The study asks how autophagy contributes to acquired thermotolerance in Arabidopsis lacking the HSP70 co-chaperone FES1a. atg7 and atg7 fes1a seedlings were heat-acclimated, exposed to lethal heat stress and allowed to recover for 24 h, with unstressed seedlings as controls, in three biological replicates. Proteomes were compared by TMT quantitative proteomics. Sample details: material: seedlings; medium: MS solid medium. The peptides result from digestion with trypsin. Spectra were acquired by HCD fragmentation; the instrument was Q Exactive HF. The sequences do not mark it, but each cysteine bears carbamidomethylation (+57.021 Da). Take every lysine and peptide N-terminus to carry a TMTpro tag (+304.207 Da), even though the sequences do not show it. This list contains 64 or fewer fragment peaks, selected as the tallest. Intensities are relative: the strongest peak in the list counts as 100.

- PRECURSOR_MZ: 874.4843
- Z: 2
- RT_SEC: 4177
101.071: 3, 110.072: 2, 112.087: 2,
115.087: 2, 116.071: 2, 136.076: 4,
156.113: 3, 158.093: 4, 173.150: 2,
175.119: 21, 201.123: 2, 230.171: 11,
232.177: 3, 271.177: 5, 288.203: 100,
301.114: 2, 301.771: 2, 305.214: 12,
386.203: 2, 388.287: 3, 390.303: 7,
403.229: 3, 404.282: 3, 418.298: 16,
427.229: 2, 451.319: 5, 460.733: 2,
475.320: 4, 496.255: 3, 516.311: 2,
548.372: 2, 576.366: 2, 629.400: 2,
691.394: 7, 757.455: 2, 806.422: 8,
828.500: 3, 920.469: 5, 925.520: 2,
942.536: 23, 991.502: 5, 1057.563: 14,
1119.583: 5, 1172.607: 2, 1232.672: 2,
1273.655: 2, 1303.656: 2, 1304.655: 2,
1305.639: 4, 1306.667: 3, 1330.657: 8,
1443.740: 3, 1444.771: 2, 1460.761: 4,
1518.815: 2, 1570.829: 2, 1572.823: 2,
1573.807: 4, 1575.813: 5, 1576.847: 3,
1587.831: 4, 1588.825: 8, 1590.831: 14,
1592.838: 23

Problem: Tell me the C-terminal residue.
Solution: Residue: arginine (R).

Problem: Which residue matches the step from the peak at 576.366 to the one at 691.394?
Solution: Difference 115.028, in line with aspartate (D) (residue mass 115.027).

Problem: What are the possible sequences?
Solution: LGTDDNAQLLDIR (very high, 99%)

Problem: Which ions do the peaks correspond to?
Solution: immonium Q at 101.071; immonium R-NH3 at 112.087; y1-NH3 at 158.093; y1 at 175.119; y2-NH3 at 271.177; y2 at 288.203; int DNA at 301.114; tag ion at 305.214; y3-NH3 at 386.203; a1 at 390.303; y3 at 403.229; b1 at 418.298; int NAQL at 427.229; b2 at 475.320; y4 at 516.311; a3 at 548.372; b3 at 576.366; y5 at 629.400; b4 at 691.394; y6 at 757.455; b5 at 806.422; y7 at 828.500; b6 at 920.469; y8-NH3 at 925.520; y8 at 942.536; b7 at 991.502; y9 at 1057.563; y12 at 1330.657; b11-NH3 at 1443.740; b11 at 1460.761